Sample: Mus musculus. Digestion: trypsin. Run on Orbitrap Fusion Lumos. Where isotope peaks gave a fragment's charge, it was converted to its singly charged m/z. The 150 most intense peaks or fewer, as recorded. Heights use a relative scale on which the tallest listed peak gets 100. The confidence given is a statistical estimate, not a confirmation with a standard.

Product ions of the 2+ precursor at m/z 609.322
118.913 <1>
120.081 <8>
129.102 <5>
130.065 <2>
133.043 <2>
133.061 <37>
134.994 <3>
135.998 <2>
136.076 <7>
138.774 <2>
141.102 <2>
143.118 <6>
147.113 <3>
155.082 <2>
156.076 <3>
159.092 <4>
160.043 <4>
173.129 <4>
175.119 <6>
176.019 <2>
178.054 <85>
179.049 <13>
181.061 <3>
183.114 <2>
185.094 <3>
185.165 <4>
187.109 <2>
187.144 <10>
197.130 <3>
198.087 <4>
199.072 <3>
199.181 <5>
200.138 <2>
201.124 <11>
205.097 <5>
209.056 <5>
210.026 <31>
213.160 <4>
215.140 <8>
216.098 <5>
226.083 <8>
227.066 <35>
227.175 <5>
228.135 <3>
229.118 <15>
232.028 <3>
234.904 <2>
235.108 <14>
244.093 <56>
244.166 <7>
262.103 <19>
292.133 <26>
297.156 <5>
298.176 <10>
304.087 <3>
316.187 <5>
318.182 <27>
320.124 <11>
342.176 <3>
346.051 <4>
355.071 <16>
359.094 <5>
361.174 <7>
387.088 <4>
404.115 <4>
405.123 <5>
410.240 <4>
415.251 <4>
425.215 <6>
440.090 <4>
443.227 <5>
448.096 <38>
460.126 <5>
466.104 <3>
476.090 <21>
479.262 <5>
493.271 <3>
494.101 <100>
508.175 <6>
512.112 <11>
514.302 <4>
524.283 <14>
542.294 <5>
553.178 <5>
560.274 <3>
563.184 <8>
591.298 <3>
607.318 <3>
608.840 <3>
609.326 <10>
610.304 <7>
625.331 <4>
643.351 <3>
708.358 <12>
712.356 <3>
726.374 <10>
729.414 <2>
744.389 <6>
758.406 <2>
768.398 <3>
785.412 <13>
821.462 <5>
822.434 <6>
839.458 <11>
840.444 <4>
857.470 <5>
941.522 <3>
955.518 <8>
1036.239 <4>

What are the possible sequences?
AGVNTVTTLVEN
Est. probability: 0.99

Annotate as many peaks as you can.
y2-H2O 244.093
y1 133.061
y2 262.103
b6-H2O 524.283
b9-H2O 839.458
TTL-H2O internal 298.176
p++ 609.326
b8-H2O 726.374
y3 361.174
b5-H2O 425.215
b8 744.389
b9 857.470
b5 443.227
b6 542.294
TTL internal 316.187
a6 514.302
b7-H2O 625.331
b9-NH3 840.444
b4 342.176
b7 643.351
b3 228.135
a3 200.138
y7-NH3 758.406

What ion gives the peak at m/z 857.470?
You are looking at b9 at m/z 857.470, which corresponds to the first 9 residues (AGVNTVTTL), charge 1+.

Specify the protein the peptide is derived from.
Large ribosomal subunit protein eL8 (Rpl7a, P12970), residues 138 to 149 (not unique: other genes encoding it, 1).

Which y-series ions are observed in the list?
y1, y2 and y3.